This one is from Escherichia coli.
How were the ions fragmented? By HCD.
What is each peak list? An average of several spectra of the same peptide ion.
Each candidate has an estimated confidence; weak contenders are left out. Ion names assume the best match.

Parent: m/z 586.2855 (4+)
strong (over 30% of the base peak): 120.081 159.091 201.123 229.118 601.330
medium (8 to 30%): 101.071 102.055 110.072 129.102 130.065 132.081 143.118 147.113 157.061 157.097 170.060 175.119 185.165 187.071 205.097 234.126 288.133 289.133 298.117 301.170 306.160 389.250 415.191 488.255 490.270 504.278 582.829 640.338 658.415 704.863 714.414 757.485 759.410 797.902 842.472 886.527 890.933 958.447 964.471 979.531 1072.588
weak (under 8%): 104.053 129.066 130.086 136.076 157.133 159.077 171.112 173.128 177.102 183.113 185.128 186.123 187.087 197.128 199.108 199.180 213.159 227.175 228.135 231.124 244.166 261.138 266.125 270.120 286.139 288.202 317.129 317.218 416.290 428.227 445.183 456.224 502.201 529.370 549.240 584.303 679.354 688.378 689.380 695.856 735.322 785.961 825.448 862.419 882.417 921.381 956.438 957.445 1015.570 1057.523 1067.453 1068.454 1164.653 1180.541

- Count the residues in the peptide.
  19 residues.

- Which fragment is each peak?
  y1 (175.119), y2 (288.202), y3 (389.250), y4 (504.278), y5 (601.330), y5^2 (301.170), y6 (714.414), y7 (842.472), y8 (979.531), y8^2 (490.270), y10 (1164.653), y10^2 (582.829), y11^2 (640.338), y12^2 (704.863), y13^2 (797.902), y14^2 (862.419), y15^2 (890.933), y16^2 (964.471), b2 (229.118), y3-18^2 (186.123), y5-17 (584.303), y7-17 (825.448), y12-18^2 (695.856), y15-17^2 (882.417), a2 (201.123), int GE-28 (159.077), int FG-28 (177.102), int GE (187.071), int FG (205.097), int HQ (266.125), int GEWE (502.201), imm Q (101.071), imm E (102.055), imm H (110.072), imm F (120.081), imm W (159.091)

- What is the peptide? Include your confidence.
  VEWFGEWEDGKHQIPDTIR (99%)

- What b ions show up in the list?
  b2.